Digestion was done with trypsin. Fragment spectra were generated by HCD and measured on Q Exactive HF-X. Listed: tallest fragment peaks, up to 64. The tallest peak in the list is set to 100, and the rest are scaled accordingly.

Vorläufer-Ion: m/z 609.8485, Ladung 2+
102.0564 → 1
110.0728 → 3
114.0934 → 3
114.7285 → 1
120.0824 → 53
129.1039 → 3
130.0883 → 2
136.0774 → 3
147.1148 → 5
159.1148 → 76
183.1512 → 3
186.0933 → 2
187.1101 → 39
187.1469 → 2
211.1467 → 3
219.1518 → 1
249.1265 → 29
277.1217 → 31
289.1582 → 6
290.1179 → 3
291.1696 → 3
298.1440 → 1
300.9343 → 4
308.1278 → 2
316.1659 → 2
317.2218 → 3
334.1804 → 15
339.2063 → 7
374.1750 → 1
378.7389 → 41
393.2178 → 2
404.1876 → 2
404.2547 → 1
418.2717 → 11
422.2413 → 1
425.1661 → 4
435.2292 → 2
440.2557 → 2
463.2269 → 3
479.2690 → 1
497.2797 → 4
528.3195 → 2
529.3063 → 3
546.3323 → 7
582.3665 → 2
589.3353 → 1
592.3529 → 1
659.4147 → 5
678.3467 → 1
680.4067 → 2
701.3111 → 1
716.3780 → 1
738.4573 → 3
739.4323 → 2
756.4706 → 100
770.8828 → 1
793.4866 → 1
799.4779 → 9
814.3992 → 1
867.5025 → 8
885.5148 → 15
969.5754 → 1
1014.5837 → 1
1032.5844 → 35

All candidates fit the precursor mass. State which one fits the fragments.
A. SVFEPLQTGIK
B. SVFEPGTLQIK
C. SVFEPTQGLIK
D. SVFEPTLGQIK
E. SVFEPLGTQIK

Answer: A (SVFEPLQTGIK).

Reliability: near certain
Fragment annotation: Imm-E (102.0564); Imm-F (120.0824); y1-H2O (129.1039); y1-NH3 (130.0883); y1 (147.1148); a2 (159.1148); internal PL-CO (183.1512); b2 (187.1101); internal PL (211.1467); internal FE-CO (249.1265); internal FE (277.1217); b3-H2O (316.1659); y3 (317.2218); b3 (334.1804); internal PLQ (339.2063); internal FEP (374.1750); y7++ (378.7389); y4 (418.2717); a4 (435.2292); internal PLQT (440.2557); b4 (463.2269); internal PLQTG (497.2797); y5-H2O (528.3195); y5-NH3 (529.3063); y5 (546.3323); y6 (659.4147); y7-H2O (738.4573); y7 (756.4706); y8-H2O (867.5025); y8 (885.5148); y9-H2O (1014.5837); y9 (1032.5844)